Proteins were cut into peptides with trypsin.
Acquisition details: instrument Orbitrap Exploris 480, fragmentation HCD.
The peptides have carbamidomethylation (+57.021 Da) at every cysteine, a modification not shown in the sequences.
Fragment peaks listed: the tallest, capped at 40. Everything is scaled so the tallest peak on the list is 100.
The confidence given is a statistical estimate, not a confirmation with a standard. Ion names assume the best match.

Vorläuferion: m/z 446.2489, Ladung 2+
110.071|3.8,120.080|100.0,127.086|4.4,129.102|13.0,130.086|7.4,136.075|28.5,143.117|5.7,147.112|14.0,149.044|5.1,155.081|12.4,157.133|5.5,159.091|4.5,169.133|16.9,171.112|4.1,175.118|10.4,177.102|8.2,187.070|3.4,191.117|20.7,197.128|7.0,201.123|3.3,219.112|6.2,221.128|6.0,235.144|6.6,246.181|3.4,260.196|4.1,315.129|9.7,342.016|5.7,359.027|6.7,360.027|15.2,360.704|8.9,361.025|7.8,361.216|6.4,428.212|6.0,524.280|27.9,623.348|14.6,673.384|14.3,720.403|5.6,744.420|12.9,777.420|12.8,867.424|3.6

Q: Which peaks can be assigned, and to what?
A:
147.112,y1
246.181,y2
673.384,y6
744.420,y7
219.112,b2
129.102,y1-18
130.086,y1-17
191.117,a2
315.129,int(GEQ)
428.212,int(GEQL)
120.080,imm. F

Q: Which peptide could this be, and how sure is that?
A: {"FAGEQLVK": "98%"}

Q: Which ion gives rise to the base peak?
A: The peak at m/z 120.080 is imm. F: the immonium ion of phenylalanine.